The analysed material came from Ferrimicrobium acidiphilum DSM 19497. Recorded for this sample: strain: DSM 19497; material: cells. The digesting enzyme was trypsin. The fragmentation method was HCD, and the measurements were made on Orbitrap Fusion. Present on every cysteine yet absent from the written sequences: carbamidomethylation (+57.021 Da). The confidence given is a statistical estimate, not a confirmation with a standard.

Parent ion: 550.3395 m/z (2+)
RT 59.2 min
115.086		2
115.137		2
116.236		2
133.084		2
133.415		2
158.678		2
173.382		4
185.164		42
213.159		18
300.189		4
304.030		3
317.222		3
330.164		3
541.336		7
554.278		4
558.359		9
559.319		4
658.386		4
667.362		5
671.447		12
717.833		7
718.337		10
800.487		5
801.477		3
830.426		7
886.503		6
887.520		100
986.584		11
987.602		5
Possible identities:
  IVSELGAIGIK	near certain, 99%
Mods: none
Precursor error: -0.4 ppm
Matched intensity: 74%
Bonds covered: 6 of 10
Termini: one end was not made by the enzyme
Matched peaks: 317.222 [y3], 558.359 [y6], 671.447 [y7], 800.487 [y8], 887.520 [y9], 986.584 [y10], 213.159 [b2], 300.189 [b3], 185.164 [a2], 541.336 [p-H2O++], 330.164 [int SEL]